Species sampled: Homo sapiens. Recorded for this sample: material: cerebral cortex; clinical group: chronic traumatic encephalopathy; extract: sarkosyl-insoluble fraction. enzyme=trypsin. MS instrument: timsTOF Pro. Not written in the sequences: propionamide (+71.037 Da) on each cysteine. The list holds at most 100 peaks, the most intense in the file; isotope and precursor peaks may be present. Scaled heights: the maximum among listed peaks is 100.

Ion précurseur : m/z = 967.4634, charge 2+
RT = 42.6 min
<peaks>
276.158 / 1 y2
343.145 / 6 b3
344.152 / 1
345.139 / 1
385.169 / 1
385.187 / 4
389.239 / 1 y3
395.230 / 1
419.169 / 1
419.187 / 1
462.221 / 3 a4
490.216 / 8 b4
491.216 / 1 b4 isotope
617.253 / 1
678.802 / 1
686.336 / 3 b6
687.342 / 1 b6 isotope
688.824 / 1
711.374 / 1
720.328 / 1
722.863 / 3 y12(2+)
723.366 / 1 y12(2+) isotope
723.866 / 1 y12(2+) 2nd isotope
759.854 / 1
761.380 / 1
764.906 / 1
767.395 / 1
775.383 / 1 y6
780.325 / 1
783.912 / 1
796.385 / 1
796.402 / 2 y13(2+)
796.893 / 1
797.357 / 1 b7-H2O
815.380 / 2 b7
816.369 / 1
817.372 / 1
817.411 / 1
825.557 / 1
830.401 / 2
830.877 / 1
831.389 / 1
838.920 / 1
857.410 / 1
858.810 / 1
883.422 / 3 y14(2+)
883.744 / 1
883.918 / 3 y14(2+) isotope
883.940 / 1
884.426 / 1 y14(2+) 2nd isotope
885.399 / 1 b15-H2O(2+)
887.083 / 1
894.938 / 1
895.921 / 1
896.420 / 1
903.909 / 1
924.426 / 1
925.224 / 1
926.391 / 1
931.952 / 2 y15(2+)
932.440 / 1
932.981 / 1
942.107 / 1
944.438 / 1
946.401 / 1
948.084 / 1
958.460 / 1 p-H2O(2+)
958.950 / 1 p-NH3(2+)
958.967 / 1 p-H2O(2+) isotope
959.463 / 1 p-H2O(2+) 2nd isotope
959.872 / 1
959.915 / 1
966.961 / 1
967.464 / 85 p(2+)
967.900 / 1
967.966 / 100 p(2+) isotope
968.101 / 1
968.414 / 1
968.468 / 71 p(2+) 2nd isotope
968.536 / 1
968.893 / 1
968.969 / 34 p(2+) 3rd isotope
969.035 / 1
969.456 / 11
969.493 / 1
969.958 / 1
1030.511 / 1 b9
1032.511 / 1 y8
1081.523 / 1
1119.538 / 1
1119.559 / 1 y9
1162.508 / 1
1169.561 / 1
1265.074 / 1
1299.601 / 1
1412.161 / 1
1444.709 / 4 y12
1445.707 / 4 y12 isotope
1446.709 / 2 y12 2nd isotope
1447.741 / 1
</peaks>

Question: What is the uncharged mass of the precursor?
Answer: 1932.912 Da, which is the difference m/z − 1.00728 multiplied by 2.

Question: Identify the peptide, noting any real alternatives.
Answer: APCFPVESKEEEQIEK
Posterior probability: 99%

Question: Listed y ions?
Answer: y2, y3, y6, y8, y9, y12, y13, y14 and y15.

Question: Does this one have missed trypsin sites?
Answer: Total missed: 1 (after K9).

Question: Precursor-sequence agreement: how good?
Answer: A theoretical m/z of 967.4642 puts the error at -0.9 ppm.